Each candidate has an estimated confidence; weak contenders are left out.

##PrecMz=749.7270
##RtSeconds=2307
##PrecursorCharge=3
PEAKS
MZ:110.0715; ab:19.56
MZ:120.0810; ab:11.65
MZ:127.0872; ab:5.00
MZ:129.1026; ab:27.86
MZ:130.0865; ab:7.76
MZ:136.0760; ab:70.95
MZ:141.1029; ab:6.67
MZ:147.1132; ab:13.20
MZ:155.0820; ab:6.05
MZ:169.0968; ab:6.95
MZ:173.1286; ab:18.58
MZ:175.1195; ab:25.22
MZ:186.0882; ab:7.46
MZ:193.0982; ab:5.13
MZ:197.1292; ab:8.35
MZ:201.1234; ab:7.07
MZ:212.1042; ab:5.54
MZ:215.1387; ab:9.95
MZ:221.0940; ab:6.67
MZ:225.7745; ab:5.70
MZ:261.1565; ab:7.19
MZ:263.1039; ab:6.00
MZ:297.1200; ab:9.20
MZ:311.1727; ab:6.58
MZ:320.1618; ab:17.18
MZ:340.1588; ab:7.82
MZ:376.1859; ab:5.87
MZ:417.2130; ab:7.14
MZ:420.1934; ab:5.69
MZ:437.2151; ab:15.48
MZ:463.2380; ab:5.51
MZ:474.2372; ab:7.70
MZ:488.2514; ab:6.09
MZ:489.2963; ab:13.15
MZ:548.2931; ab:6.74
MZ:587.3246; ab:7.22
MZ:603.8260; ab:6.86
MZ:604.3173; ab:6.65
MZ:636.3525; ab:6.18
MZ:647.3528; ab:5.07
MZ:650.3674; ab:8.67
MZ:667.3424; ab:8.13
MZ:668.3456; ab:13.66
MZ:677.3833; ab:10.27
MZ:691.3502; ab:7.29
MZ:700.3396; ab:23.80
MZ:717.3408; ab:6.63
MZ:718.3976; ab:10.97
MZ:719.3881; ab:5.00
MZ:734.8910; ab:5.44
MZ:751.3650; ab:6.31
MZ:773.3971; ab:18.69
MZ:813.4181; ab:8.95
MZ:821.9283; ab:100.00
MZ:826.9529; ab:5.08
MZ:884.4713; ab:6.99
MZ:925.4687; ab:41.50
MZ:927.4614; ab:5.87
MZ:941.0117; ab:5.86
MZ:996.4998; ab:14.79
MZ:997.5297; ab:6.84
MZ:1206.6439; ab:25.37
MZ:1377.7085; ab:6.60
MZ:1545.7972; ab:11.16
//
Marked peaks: y1 = 175.1195; y3 = 489.2963; y4 = 604.3173; y5 = 691.3502; y7 = 925.4687; y7^2+ = 463.2380; y8 = 996.4998; y10 = 1206.6439; y10^2+ = 603.8260; y12 = 1377.7085; y14 = 1545.7972; y14^2+ = 773.3971; y15^2+ = 821.9283; b3 = 320.1618; b6-H2O = 587.3246; a2 = 129.1026; int. AP-CO = 141.1029; int. AP = 169.0968; int. GY-CO = 193.0982; int. LT-H2O = 197.1292; int. NP = 212.1042; int. LT = 215.1387; int. GY = 221.0940; int. PPAGN = 437.2151; imm. H = 110.0715; imm. Y = 136.0760
Peptide call: VGYLTAPPAGNPLAPHSDWKR (0.99)
Modifications: none
Molecular formula: C103H155N29O28
Calculated mass: 2246.1596 Da
Error: -0.2 ppm
Bond coverage: 11 of 20
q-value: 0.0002

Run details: Proteins were digested with trypsin. Acquired with HCD fragmentation.